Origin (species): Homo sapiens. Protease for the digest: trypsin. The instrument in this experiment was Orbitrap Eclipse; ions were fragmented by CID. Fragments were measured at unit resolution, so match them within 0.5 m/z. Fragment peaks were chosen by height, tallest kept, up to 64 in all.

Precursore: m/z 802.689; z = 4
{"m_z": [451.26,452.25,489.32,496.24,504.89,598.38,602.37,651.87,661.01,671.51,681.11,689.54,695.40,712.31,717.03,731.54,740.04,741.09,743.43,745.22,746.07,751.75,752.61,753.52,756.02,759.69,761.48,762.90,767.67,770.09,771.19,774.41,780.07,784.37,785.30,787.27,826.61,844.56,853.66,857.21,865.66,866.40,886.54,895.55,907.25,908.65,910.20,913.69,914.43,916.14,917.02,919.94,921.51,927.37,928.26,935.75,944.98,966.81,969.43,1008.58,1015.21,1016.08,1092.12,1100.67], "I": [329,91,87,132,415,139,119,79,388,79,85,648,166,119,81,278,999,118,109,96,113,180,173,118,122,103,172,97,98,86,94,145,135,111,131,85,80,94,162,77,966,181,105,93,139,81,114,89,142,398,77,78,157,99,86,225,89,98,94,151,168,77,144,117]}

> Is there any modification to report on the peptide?
Yes, specifically a TMTpro tag on the N-terminus, oxidation on M1 and a TMTpro tag on K24.

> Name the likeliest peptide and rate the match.
[TMTpro]-M[Oxidation]ENILSGNPLLNLTGPSQPQANFK[TMTpro]
Chance of being right: 0.99

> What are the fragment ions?
ion	m/z
y11²⁺	740.04
b13²⁺	865.66
y10²⁺	689.54
y6²⁺ or b6²⁺	504.89
b14²⁺	916.14
y9²⁺	661.01
y1	451.26
y16²⁺	1015.21
b3 or y3-NH3	695.40
y13²⁺	853.66
b5	921.51
y6 or b6	1008.58
y2	598.38
y3	712.31
y18²⁺ or b18²⁺	1100.67
y14²⁺	910.20
y15²⁺	966.81
y9-H2O²⁺	651.87

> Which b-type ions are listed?
b5, b13 and b14.